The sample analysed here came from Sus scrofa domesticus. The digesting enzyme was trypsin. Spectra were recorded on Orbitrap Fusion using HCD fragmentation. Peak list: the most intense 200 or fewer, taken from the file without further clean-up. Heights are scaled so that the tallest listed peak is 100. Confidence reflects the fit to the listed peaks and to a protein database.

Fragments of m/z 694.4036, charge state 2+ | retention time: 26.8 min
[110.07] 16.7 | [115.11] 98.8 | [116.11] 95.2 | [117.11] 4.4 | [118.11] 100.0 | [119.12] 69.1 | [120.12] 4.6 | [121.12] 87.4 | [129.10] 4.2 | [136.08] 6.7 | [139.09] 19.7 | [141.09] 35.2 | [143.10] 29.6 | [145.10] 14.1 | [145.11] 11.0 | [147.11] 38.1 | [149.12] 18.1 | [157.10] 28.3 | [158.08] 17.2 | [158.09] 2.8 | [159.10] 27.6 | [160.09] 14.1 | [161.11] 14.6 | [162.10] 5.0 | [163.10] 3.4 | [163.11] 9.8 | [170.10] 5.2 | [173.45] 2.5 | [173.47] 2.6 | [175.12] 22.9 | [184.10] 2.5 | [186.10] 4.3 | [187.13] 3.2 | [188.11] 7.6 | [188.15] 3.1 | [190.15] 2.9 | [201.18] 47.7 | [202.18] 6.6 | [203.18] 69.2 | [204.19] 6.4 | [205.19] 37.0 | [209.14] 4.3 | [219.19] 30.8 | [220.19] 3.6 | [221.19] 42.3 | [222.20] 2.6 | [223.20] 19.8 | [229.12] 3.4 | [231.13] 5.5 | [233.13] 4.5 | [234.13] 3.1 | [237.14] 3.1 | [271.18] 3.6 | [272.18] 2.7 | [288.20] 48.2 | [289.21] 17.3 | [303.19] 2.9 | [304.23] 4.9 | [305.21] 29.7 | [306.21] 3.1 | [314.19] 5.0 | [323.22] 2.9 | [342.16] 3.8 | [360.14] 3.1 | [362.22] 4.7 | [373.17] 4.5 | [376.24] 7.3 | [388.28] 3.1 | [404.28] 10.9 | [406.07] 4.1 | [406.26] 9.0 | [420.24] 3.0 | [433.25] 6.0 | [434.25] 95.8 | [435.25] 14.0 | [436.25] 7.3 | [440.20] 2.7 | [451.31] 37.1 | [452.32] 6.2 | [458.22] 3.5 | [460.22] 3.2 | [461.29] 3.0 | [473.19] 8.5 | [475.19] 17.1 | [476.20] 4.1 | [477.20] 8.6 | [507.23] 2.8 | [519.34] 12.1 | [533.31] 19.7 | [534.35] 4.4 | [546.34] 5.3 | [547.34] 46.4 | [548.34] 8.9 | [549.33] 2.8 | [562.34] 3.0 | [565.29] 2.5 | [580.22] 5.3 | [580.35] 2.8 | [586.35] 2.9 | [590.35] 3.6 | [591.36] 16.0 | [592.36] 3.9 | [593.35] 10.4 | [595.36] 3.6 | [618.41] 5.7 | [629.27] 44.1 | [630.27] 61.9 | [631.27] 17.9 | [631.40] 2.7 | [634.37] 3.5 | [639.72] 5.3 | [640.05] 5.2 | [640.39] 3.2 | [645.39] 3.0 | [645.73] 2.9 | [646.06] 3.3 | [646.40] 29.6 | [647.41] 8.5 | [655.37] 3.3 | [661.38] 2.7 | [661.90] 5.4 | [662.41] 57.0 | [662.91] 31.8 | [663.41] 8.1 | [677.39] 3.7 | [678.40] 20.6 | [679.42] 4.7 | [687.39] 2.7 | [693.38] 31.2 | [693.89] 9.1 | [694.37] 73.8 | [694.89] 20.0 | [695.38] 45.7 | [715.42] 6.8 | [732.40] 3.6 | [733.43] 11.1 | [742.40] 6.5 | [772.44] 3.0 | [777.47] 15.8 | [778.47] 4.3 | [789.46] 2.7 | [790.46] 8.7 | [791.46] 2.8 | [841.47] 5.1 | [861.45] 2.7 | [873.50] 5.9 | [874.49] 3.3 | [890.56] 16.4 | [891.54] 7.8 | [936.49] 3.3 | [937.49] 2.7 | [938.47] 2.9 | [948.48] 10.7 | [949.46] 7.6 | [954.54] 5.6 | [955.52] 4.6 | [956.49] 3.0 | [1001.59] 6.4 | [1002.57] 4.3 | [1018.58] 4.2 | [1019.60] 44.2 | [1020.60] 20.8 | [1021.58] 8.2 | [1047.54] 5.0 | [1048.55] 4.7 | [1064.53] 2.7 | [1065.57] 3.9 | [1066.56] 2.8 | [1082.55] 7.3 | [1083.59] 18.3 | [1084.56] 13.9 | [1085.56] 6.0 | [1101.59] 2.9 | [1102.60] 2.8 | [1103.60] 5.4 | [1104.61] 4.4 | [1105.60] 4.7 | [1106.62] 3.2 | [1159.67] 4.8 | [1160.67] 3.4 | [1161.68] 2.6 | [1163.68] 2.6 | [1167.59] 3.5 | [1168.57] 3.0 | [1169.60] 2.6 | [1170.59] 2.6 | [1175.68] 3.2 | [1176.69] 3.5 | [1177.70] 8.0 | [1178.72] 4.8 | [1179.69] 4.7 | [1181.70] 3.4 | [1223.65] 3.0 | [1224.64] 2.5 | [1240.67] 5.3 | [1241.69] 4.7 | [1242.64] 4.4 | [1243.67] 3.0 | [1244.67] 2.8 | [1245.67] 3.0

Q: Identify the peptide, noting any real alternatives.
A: (itraq8)-EIVSGM(ox)K(itraq8) (0.99)

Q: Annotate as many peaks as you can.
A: 118.11 = tag reporter, 115.11 = tag reporter, 434.25 = b1, 116.11 = tag reporter, 121.12 = tag reporter, 119.12 = tag reporter, 662.41 = precursor-CH4SO(2+), 547.34 = b2, 451.31 = y1, 662.91 = precursor-CH4SO(2+) M+1, 305.21 = whole tag, 646.40 = b3, 678.40 = y4-CH4SO, 890.56 = y6-CH4SO, 777.47 = y5-CH4SO, 435.25 = b1 M+1, 519.34 = a2, 733.43 = b4, 406.26 = a1, 548.34 = b2 M+1, 790.46 = b5, 647.41 = b3 M+1, 663.41 = precursor-CH4SO(2+) M+2, 715.42 = b4-H2O, 742.40 = y4, 452.32 = y1 M+1, 618.41 = a3, 954.54 = y6, 841.47 = y5, 120.12 = tag reporter, 117.11 = tag reporter, 534.35 = y2-CH4SO, 778.47 = y5-CH4SO M+1, 655.37 = y3, 306.21 = whole tag M+1, 772.44 = b5-H2O, 791.46 = b5 M+1

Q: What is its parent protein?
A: Rho GDP-dissociation inhibitor 1 (ARHGDIA, A0A8D1SFL6), residues 121 to 127; it is shared, with other genes numbering 1.